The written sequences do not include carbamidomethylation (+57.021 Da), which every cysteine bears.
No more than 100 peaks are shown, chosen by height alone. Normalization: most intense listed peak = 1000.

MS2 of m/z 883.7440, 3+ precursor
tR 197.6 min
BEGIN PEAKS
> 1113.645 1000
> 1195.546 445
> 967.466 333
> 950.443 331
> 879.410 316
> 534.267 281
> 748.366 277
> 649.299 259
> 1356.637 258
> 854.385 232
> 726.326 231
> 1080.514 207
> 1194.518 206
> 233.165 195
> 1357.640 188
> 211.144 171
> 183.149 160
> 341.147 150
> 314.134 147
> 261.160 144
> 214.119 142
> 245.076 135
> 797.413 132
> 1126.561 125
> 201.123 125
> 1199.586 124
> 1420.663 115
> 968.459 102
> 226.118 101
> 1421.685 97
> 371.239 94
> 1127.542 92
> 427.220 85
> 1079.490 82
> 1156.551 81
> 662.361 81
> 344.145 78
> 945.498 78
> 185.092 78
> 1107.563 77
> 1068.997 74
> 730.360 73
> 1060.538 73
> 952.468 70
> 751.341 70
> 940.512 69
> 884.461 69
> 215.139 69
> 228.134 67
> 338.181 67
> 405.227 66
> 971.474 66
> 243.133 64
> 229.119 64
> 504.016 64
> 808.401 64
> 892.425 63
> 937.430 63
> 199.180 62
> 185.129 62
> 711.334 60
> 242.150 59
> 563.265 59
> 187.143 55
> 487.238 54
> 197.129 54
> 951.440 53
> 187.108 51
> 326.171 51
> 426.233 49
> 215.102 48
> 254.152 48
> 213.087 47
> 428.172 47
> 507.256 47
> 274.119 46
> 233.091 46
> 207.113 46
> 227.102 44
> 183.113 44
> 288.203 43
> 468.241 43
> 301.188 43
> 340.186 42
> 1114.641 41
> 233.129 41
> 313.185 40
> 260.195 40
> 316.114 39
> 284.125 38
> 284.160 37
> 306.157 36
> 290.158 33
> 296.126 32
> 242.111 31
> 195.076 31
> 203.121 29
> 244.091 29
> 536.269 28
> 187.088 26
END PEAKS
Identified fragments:
306.157,y2
405.227,y3
203.121,y3^2+
534.267,y4
649.299,y5
748.366,y6
879.410,y7
950.443,y8
1079.490,y9
1194.518,y10
730.360,b6
940.512,b8
1356.637,b11
213.087,b2-H2O
314.134,b3-H2O
427.220,b4-H2O
316.114,internal DEA
344.145,internal VDE
951.440,y8 13C
1357.640,b11 13C
Possible sequences:
- [Acetyl]-TSTIERPIWDDVDEAMVDEVMR, probability 99%
PTMs: acetylation on the N-terminus
Formula: C112H177N29O41S2
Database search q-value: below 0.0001
Protein's organism: Schistosoma mansoni
Measured neutral mass: 2648.210 Da
Probable second peptide in the scan: FLSPQDIIQYLCDR [z=2] - b2 261.160, y4 563.265, y5 726.326, y6 854.385, y7 967.466

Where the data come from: Biological source: Schistosoma mansoni. The sample: material: male head; time: adult, 45 days after mouse infection; sex: male. Protein cleavage by trypsin.